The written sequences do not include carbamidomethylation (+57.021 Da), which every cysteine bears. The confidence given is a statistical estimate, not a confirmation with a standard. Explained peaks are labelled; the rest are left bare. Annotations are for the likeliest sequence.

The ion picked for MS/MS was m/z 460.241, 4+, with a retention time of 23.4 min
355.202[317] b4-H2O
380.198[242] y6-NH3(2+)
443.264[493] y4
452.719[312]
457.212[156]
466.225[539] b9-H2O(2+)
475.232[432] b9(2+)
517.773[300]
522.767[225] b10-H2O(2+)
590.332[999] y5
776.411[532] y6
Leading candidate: LGTTQSHHSLWFAQPK
P(correct): 0.90
Next best: -
Formula: C84H124N24O23; Cleavages seen: 4 of 15; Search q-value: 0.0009; Source protein: Small ribosomal subunit protein uS3c (rps3, P56798); Location: 12-27; Measured neutral mass: 1836.935 Da; Residues whose order the peaks leave open: L1-S9, A13-K16

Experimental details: The biological source of the sample is Arabidopsis thaliana. In vivo substrate trapping of the chloroplast chaperone CLPC1 in Arabidopsis thaliana. Rosette leaf extracts from plants expressing STREPII-tagged CLPC1 wild type or a Walker B trap mutant were affinity purified and analysed by gel-slice LC-MS/MS to find enriched interactors. Sample conditions: material: rosette leaf, StrepTactin affinity eluate. Protein cleavage by trypsin. Instrument used: Q Exactive.